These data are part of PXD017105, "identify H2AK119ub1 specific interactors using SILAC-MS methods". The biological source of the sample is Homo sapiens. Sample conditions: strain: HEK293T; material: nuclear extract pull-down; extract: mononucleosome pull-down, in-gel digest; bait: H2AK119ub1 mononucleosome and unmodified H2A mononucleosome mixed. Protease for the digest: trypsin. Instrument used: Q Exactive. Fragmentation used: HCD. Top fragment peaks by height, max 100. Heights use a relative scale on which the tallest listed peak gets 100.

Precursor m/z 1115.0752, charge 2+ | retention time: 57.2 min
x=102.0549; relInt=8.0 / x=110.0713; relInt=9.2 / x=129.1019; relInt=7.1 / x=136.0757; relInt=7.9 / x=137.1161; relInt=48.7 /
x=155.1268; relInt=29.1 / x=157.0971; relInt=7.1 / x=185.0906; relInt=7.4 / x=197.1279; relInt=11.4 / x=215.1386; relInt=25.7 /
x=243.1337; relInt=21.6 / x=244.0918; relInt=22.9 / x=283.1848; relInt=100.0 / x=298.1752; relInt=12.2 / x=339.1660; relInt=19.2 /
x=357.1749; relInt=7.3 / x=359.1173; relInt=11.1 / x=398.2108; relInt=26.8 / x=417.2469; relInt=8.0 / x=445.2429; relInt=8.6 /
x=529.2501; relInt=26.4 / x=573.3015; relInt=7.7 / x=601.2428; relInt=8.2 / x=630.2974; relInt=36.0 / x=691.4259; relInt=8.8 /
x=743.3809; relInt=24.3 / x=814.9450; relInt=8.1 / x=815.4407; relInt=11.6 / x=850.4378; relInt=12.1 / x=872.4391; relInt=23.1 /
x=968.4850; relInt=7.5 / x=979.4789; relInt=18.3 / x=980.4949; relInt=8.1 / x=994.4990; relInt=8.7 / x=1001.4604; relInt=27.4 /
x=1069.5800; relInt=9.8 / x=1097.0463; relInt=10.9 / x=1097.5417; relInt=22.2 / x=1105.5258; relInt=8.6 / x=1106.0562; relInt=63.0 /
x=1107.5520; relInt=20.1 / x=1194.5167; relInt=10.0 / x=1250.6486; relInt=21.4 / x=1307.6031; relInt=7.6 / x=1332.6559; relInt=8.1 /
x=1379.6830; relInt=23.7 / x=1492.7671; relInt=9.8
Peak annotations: 155.1268 (y1 +K[+8.0142]), 283.1848 (y3 +GA), 398.2108 (y4 +D), 529.2501 (y5 +M), 630.2974 (y6 +T), 743.3809 (y7 +L), 872.4391 (y8 +E), 1001.4604 (y9 +E), 1250.6486 (y11 +K[+8.0142]L), 1379.6830 (y12 +E), 1492.7671 (y13 +L), 814.9450 (y14^2 +K[+8.0142]), 243.1337 (b2 +EL), 357.1749 (b3 +N), 601.2428 (b5 +ED), 850.4378 (b7 +K[+8.0142]L), 979.4789 (b8 +E), 137.1161 (y1-H2O), 1097.5417 (y10-NH3), 339.1660 (b3-H2O), 102.0549 (a1), 215.1386 (a2), 1106.0562 (prec-H2O^2), 244.0918 (internal NE), 359.1173 (internal NED), 815.4407 (y14^2 13C)
Sequence: ELNEDK[+8.0142]LEK[+8.0142]LEELTMDGAK[+8.0142]
Confidence: very strong, 99%
PTMs: a heavy SILAC label on K6, a heavy SILAC label on K9 and a heavy SILAC label on K19
Chemical formula: C75[13C]18H157N17[15N]6O36S
Intensity explained: 77%
Bond coverage: 14 of 18
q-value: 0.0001
Species: Homo sapiens
Order not fixed by the main ion series: E1-L2, E4-D5, K9-L10, G17-A18